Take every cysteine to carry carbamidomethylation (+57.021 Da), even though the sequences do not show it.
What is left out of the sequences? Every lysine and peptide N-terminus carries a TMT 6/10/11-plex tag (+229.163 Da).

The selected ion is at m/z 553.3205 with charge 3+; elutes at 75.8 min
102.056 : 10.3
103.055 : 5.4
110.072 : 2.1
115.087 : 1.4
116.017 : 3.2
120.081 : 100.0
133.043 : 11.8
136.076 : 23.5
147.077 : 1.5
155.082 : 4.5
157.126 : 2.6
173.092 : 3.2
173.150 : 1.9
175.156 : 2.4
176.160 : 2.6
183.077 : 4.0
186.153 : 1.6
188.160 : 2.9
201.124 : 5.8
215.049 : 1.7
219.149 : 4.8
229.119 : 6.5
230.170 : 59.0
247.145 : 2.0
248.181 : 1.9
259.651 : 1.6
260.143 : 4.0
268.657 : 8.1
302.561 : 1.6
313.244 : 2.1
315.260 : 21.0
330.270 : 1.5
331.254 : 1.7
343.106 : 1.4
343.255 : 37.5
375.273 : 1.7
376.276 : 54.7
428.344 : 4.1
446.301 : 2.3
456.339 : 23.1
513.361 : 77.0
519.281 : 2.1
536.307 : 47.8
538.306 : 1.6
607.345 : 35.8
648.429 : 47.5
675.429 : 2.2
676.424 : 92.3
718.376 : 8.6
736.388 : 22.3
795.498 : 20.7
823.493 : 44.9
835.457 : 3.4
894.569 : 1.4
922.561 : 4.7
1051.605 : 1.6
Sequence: IIGYFVEACK
ID confidence: 99%
Mods: only the fixed ones | Elemental formula: C72[13C]8H126N14[15N]2O19S | Calculated monoisotopic mass: 1656.9315 Da | Intensity explained: 93% | Bond coverage: 9 of 9 | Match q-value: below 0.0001 | Protein's organism: Mus musculus | Residues whose order the peaks leave open: none
Ion assignments: 376.276 -> y1, 536.307 -> y2, 268.657 -> y2²⁺, 607.345 -> y3, 736.388 -> y4, 835.457 -> y5, 343.255 -> b1, 456.339 -> b2, 513.361 -> b3, 676.424 -> b4, 823.493 -> b5, 922.561 -> b6, 1051.605 -> b7, 519.281 -> y2-NH3, 260.143 -> y2-NH3²⁺, 718.376 -> y4-H2O, 315.260 -> a1, 428.344 -> a2, 648.429 -> a4, 795.498 -> a5, 894.569 -> a6, 201.124 -> int(VE-CO), 219.149 -> int(FV-CO), 229.119 -> int(VE), 247.145 -> int(FV), 102.056 -> Imm-E, 120.081 -> Imm-F, 133.043 -> Imm-C(cam), 136.076 -> Imm-Y, 230.170 -> cleaved tag

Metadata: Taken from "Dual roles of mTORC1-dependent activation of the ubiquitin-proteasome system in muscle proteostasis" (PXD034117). The origin of the sample is Mus musculus. The sample: material: skeletal muscle. Proteins were digested with trypsin. For these measurements the instrument was Q Exactive HF.